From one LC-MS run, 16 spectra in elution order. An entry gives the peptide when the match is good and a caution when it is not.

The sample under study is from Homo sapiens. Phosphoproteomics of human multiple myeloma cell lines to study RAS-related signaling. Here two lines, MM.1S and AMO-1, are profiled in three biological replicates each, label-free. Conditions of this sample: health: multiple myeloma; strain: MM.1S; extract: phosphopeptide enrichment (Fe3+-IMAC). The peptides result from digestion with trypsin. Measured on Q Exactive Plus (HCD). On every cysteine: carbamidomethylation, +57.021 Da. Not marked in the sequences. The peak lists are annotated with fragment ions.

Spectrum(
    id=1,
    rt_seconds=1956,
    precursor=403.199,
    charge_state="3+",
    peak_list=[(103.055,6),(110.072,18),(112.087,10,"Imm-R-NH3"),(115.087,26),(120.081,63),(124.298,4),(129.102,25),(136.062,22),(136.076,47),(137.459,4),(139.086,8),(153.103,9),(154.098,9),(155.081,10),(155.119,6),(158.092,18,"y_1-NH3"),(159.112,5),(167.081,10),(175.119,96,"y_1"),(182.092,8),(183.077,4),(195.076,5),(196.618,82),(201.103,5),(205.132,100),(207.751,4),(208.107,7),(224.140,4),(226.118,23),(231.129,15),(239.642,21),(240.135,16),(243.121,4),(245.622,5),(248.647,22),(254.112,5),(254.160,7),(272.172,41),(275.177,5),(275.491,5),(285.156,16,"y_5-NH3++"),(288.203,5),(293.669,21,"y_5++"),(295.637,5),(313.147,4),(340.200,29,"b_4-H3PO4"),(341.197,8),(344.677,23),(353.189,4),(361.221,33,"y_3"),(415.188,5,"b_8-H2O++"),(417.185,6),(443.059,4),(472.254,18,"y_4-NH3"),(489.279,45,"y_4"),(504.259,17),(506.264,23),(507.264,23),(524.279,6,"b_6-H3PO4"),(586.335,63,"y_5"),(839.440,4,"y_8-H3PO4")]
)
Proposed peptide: KAAS(+79.97)PSPQSVR
Match probability: 85%
Alternatives: KAASPS(+79.97)PQSVR, 15%
Localization is not certain.

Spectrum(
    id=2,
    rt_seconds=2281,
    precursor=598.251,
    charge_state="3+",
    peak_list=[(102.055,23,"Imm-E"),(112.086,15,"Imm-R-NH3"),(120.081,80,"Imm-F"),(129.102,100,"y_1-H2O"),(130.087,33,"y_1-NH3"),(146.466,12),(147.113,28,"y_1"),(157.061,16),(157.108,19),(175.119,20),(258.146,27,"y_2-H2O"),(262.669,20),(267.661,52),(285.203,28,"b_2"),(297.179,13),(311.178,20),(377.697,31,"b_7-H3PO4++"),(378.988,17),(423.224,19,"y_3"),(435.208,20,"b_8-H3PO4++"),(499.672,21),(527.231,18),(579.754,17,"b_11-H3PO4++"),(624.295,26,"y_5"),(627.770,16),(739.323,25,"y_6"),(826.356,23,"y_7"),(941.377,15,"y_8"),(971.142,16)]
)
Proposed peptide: RKPS(+79.97)TSDDSDSNFEK
Match probability: 40%
Alternatives: RKPSTS(+79.97)DDSDSNFEK, 35%; RKPST(+79.97)SDDSDSNFEK, 20%
Localization is not certain.

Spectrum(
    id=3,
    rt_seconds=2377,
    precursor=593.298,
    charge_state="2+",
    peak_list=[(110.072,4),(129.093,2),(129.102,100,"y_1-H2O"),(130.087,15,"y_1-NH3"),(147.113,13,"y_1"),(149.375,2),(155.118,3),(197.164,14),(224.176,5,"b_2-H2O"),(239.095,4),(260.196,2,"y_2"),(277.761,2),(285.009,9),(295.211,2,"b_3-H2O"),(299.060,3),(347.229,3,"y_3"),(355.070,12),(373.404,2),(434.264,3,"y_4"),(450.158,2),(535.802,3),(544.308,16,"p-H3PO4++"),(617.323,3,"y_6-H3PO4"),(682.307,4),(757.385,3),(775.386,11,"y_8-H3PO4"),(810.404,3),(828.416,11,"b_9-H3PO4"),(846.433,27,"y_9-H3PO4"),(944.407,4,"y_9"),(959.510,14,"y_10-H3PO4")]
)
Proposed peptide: KLAGTNS(+79.97)SSLK
Match probability: 70%
Alternatives: KLAGT(+79.97)NSSSLK, 15%; KLAGTNSS(+79.97)SLK, 10%
Localization is not certain.

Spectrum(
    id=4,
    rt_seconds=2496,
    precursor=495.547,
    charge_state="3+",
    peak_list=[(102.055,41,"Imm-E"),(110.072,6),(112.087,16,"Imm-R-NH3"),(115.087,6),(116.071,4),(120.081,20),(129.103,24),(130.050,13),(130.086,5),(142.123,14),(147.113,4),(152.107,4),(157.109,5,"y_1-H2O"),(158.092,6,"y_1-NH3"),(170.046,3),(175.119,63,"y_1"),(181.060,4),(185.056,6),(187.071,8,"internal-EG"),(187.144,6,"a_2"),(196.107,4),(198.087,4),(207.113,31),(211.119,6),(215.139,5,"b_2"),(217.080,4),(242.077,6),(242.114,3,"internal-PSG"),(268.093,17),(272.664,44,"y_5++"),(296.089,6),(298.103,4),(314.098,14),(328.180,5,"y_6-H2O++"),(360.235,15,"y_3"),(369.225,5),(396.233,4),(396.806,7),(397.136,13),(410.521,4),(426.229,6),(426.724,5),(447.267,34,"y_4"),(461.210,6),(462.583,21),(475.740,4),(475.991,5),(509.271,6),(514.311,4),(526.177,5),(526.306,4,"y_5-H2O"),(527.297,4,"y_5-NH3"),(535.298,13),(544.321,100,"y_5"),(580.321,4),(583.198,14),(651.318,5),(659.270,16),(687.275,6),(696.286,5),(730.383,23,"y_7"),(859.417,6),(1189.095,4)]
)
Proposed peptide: LTS(+79.97)DEEGEPSGKR
Match probability: 90%
Alternatives: LT(+79.97)SDEEGEPSGKR, 5%
Localization is not certain.

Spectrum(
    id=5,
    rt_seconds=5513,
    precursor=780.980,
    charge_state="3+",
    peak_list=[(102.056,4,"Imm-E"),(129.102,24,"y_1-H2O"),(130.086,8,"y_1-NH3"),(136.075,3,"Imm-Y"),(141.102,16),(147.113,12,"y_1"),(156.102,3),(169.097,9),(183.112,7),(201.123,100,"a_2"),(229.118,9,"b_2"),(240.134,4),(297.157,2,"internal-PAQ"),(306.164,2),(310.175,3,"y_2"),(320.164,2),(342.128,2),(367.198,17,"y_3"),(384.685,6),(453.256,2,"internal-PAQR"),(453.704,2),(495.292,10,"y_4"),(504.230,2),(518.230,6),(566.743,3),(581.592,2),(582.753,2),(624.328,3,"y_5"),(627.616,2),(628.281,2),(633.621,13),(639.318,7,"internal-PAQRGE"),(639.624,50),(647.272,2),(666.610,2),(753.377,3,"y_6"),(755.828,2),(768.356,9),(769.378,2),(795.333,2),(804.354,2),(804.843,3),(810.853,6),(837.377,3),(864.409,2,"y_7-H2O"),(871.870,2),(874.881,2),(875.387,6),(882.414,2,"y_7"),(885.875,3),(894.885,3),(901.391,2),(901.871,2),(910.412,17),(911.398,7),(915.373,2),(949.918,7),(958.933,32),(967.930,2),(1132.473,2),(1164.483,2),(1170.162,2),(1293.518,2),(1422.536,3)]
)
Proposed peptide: DLPAQRGEES(+79.97)S(+79.97)EEEEKGYK
Match probability: 90%
Alternatives: none found

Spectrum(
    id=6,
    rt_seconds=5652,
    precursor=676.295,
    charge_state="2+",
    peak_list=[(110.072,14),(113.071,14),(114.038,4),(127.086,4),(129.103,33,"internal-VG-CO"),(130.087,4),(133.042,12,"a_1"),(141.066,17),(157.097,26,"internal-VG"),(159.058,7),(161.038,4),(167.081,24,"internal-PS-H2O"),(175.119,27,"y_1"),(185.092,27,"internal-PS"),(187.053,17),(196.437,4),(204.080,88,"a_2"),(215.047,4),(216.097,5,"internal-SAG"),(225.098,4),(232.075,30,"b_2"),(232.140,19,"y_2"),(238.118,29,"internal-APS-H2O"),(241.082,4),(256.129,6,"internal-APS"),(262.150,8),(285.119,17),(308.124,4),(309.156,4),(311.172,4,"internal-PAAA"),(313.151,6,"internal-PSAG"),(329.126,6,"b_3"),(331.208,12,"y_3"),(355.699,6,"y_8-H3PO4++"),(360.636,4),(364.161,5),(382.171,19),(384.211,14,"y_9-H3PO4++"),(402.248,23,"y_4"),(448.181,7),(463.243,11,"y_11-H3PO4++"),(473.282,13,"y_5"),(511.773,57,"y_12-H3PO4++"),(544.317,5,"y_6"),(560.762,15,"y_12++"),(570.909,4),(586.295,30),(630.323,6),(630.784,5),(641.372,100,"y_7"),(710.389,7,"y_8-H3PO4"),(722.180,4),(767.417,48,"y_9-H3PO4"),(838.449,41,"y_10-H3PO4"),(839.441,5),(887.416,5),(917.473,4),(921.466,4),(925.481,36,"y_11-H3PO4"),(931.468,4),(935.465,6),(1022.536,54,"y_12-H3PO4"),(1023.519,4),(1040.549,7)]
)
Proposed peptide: CAPSAGS(+79.97)PAAAVGR
Match probability: 99%
Alternatives: none found

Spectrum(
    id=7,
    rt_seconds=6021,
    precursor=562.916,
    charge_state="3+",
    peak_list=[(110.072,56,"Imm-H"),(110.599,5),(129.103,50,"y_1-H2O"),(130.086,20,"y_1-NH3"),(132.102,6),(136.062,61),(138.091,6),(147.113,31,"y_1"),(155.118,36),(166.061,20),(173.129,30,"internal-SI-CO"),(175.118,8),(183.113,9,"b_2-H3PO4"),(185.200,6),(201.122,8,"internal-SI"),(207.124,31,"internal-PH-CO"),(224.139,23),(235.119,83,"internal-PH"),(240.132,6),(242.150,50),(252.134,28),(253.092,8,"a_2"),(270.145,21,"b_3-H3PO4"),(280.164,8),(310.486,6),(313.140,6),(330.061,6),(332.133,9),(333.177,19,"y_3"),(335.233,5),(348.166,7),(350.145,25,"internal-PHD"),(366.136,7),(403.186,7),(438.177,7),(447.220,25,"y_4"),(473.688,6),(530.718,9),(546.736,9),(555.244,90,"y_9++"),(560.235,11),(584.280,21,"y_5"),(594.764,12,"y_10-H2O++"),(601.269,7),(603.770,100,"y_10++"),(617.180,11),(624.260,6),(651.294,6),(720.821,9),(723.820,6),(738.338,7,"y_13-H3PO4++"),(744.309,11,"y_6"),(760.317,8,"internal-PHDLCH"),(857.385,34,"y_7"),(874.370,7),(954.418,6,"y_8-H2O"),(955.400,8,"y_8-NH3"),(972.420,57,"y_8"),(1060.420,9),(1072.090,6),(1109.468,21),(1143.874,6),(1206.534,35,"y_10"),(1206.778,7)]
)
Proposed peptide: IS(+79.97)SIPHDLCHNGEK
Match probability: 50%
Alternatives: ISS(+79.97)IPHDLCHNGEK, 45%
Localization is not certain.

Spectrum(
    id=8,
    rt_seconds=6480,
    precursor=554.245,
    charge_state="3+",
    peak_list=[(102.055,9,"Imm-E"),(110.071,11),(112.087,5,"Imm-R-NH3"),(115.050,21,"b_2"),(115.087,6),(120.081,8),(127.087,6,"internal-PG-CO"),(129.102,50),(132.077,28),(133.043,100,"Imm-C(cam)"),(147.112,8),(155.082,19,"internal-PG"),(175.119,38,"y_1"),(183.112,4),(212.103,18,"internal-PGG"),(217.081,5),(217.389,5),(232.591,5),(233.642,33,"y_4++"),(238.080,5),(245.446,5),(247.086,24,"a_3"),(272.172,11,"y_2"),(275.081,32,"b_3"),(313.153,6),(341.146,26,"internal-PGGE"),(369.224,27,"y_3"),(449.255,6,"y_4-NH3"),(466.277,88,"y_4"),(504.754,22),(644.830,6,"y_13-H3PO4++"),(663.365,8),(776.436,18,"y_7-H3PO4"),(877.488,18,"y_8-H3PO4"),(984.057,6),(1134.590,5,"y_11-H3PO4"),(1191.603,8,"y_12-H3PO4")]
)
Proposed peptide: GGCPGGEATLS(+79.97)QPPPR
Match probability: 98%
Alternatives: none found

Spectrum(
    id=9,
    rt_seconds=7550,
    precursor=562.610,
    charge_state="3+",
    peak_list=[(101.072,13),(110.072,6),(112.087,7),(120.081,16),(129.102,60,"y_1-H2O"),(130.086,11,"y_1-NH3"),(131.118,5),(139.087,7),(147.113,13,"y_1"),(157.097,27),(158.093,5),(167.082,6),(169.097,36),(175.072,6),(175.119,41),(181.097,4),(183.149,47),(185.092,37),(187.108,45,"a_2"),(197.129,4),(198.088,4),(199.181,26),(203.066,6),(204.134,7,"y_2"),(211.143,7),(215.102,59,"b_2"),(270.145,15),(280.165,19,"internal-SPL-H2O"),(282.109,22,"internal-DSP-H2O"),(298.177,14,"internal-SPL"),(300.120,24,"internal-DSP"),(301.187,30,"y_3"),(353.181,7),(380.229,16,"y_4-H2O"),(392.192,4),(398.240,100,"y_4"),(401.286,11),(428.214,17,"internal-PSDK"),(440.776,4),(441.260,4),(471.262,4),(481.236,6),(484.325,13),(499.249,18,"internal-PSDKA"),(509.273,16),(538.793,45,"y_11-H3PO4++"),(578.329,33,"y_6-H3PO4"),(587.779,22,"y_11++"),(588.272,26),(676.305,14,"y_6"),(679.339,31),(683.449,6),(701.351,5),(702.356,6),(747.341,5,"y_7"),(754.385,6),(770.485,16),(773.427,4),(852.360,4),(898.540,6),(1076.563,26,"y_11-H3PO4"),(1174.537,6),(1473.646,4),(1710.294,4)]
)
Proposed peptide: VDSPLPSDKAPT(+79.97)PPGK
Match probability: 99%
Alternatives: none found

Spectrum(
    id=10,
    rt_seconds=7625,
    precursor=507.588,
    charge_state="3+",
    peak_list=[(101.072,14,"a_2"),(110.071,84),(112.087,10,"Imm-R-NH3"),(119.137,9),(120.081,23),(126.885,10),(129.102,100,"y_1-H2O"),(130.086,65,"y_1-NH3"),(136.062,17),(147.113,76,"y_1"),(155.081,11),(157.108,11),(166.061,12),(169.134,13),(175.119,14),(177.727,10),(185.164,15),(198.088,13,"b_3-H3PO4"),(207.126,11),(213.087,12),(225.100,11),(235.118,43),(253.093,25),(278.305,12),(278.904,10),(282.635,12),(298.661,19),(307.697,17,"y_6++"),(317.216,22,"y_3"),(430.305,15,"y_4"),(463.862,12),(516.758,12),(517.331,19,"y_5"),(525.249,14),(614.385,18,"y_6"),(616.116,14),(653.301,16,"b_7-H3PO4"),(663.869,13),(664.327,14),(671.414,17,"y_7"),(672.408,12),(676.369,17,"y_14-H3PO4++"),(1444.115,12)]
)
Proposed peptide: AGS(+79.97)PSRDVGPSLGLK
Match probability: 95%
Alternatives: none found

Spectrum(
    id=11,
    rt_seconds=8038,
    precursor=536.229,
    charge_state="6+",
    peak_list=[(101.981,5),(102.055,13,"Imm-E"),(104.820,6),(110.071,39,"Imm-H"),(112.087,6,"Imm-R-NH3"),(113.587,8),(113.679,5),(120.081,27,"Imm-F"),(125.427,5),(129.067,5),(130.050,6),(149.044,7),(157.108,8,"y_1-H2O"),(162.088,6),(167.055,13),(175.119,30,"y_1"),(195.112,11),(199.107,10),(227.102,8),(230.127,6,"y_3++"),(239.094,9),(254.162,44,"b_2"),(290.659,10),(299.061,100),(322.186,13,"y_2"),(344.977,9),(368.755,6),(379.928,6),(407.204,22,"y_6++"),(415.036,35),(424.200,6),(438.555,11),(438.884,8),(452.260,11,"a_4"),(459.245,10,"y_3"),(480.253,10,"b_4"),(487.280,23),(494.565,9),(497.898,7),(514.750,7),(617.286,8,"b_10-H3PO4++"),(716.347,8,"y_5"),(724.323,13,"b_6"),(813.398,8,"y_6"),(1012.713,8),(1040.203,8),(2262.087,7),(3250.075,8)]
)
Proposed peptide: RPPEEDFRHS(+79.97)PEEDFRQS(+79.97)PQEHFR
Match probability: 90%
Alternatives: none found

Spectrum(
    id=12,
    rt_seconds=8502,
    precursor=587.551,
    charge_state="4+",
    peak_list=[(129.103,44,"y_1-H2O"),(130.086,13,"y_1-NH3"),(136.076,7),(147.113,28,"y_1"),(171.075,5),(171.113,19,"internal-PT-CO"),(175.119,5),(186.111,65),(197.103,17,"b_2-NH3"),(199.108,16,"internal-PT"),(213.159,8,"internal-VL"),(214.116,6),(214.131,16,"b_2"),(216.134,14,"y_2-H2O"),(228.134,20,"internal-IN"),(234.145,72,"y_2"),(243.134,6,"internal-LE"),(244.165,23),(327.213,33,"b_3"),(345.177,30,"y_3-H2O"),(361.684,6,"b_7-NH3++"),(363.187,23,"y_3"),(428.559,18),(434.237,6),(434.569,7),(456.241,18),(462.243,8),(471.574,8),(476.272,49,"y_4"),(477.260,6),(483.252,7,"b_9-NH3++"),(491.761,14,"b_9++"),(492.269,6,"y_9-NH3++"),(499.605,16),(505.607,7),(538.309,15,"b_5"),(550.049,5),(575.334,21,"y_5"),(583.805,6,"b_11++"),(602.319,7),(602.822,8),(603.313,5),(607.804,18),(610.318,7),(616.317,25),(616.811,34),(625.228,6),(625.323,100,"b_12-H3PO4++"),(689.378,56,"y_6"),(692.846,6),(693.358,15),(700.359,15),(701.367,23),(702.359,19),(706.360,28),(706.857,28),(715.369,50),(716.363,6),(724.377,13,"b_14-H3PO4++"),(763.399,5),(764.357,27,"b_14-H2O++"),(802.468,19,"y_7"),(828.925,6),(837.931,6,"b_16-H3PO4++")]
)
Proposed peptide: GRLPNNSSRPST(+79.97)PTINVLESK
Match probability: 90%
Alternatives: none found

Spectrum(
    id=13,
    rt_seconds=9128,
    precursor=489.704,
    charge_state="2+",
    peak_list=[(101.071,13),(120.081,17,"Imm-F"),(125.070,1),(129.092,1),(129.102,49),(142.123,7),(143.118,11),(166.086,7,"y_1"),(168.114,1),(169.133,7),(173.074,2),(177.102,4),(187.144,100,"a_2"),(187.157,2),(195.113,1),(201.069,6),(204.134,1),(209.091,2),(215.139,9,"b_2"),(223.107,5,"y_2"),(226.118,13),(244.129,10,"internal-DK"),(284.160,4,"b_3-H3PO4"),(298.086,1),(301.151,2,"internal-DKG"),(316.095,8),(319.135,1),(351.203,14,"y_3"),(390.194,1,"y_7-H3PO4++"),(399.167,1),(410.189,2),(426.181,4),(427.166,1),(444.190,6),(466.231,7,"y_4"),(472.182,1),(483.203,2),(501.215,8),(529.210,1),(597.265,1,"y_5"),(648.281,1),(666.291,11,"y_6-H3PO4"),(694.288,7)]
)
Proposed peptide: TLS(+79.97)MDKGF
Match probability: 99%
Alternatives: none found

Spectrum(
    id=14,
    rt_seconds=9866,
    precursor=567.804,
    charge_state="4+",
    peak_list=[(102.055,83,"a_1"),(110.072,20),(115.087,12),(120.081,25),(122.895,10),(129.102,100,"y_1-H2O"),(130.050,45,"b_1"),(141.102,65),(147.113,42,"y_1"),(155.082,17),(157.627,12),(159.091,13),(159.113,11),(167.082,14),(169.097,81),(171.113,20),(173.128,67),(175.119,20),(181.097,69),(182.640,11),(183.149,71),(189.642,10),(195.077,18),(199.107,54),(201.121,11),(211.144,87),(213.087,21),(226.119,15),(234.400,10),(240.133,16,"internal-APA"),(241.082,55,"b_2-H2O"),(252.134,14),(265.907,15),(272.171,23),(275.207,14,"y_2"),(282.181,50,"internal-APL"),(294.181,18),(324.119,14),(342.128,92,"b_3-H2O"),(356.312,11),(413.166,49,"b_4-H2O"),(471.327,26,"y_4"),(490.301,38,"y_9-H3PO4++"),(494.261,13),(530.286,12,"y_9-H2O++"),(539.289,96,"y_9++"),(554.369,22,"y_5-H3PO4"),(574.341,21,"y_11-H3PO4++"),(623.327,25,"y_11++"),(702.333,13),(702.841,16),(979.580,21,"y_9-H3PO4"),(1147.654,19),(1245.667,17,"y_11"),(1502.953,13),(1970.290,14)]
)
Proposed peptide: (+42.01)-SETAPLAPTIPAPAEKT(+79.97)PVKK
Match probability: 90%
Alternatives: none found

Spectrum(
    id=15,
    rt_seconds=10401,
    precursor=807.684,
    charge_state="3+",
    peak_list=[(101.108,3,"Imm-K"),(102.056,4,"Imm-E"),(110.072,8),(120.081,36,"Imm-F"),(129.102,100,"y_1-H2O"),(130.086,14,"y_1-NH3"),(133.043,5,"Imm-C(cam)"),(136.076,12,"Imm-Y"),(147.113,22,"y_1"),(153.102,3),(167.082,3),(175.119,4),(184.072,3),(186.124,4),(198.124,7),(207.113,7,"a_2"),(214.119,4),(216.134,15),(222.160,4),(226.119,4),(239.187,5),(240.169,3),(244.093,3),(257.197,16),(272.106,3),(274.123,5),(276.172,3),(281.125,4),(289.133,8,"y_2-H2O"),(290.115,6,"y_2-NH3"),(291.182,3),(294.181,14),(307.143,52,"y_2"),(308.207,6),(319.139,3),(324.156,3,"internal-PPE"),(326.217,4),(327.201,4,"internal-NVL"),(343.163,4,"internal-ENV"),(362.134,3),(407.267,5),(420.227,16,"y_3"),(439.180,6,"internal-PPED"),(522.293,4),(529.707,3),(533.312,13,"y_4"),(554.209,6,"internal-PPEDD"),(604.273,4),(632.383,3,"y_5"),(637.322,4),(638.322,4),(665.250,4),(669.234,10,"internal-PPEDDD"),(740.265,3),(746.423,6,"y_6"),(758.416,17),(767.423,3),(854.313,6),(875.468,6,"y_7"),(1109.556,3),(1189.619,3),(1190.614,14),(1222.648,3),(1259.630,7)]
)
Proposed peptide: FSKPPEDDDANS(+79.97)YENVLICK
Match probability: 70%
Alternatives: FS(+79.97)KPPEDDDANSYENVLICK, 15%
Localization is not certain.

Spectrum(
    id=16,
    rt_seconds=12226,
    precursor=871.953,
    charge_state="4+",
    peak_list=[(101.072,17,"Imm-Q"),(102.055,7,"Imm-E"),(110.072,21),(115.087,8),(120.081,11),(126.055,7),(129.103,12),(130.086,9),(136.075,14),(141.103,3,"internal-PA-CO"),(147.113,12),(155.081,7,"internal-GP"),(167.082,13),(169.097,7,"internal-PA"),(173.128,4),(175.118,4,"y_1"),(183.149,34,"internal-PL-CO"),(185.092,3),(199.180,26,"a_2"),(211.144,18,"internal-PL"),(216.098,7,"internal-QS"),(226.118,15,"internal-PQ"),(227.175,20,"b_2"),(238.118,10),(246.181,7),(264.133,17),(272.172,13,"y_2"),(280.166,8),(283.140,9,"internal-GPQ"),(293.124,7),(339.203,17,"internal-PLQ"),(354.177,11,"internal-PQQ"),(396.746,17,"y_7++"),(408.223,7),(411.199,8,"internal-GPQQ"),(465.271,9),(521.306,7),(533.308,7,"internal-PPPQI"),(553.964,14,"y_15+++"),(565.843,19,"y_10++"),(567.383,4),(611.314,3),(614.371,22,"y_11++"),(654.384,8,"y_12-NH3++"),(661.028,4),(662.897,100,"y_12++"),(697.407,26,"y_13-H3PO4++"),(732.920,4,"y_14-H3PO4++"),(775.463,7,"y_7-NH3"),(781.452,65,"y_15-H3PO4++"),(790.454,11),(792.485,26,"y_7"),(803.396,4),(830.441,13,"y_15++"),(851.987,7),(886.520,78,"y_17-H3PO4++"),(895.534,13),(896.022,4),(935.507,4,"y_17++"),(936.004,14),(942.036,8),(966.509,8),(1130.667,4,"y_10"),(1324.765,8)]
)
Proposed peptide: ILEGPQQSLSGS(+79.97)PLQPIPAS(+79.97)PPPQIPPGLRPR
Match probability: 60%
Alternatives: ILEGPQQSLS(+79.97)GSPLQPIPAS(+79.97)PPPQIPPGLRPR, 15%; ILEGPQQS(+79.97)LSGSPLQPIPAS(+79.97)PPPQIPPGLRPR, 15%
Localization is not certain.